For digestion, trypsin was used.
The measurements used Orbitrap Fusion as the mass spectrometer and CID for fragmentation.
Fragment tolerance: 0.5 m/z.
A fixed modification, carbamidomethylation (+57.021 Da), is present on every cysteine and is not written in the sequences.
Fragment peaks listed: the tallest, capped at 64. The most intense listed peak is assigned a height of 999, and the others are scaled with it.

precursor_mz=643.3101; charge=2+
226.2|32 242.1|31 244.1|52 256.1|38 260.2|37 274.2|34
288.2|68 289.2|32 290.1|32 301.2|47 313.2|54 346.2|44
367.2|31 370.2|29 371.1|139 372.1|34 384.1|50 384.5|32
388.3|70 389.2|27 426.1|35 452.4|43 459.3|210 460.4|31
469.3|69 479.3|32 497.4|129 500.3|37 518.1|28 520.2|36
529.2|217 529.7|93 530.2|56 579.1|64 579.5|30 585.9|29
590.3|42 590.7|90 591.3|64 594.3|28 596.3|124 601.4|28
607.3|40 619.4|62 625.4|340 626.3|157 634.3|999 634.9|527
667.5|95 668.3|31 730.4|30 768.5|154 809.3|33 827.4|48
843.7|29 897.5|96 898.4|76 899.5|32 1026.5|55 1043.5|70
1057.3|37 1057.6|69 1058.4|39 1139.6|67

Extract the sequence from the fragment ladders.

The neutral mass is 1284.606 Da for the 2+ precursor at m/z 643.3101.

y series, read from the C-terminus, beginning at water plus a proton (19.018):
y2 260.2: +241.2 = a gap that could be K/Q + L/I
y3 388.3: +128.1 = K/Q
y4 459.3: +71.0 = A
y5 596.3: +137.0 = H
y6 667.5: +71.2 = A
y7 768.5: +101.0 = T
y8 897.5: +129.0 = E
y9 1057.6: +160.1 = C(+57.02)
Last y -> MH+ (whole peptide): 228.0 = a gap that could be D + L/I, or E + V, or M + P, or N + N

From a start of one proton (1.007), the b ions read from the N-terminal end:
b 619.4: +618.4 = residues left unassigned
b 827.4: +208.0 = a gap that could be A + H
b 898.4: +71.0 = A
b 1026.5: +128.1 = K/Q
From the final b ion to the whole peptide (MH+ minus water): 241.1 = a gap that could be K/Q + L/I

These singly charged ions give only part of the sequence: [gap 228.0]CETAHA(K/Q)[gap 241.2].

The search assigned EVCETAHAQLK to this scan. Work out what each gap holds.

EV weighs 228.111, for the gap of 228.0.
LK weighs 241.179, for the gap of 241.2.
Its calculated mass is 1284.613 Da, and the precursor gives 1284.606.

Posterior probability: 0.99
What each peak is:
ion	m/z
precursor-H2O^2	634.3
y9^2	529.2
y4	459.3
y7	768.5
b3-H2O	371.1
y5	596.3
y8	897.5
y6	667.5
b8	898.4
y3	388.3
y9	1057.6
a5	591.3
b5	619.4
b9	1026.5
b7	827.4
y9 iso1	1058.4
b4-H2O	500.3
y2	260.2
b3-H2O iso1	372.1
b8 iso1	899.5
y4 iso1	460.4